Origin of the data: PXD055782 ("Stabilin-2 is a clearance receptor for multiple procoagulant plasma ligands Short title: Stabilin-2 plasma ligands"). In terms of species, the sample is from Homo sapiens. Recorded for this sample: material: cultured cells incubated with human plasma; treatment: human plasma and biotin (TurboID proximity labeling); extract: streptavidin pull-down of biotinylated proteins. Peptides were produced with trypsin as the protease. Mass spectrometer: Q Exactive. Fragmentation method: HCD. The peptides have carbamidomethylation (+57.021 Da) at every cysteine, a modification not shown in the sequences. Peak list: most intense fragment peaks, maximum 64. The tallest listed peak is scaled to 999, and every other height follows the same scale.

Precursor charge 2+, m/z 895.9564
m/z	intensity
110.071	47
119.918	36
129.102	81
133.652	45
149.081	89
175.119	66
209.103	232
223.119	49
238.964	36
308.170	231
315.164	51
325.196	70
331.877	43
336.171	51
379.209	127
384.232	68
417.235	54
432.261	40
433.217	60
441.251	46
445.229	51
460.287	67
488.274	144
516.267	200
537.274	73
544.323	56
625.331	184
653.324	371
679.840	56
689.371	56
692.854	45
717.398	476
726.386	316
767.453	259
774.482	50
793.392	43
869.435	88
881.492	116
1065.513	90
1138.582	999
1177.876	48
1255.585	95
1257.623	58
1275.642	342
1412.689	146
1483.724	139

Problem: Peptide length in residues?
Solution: Residues: 16.

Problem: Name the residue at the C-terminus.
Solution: That is arginine (R).

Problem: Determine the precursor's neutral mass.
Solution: 1789.898 Da, the result of (m/z minus 1.00728) times 2.

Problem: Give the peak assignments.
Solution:
imm. H: 110.071
y(1): 175.119
b(2): 209.103
b(3): 308.170
b(4): 379.209
HVAH internal: 445.229
y(4): 460.287
a(5): 488.274
b(5): 516.267
a(6): 625.331
b(6): 653.324
y(6): 726.386
b(10): 1065.513
y(10): 1138.582
y(11)-H2O: 1257.623
y(11): 1275.642
y(12): 1412.689
y(13): 1483.724

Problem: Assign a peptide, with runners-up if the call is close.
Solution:
- AHVAHHPISDHEATLR [99%]

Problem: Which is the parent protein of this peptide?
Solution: HLA class I histocompatibility antigen, alpha chain F (HLA-F, P30511), residues 208 to 223.

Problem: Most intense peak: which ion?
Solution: The peak at m/z 1138.582 comes from y(10), that is, the last 10 residues (PISDHEATLR), charge 1+.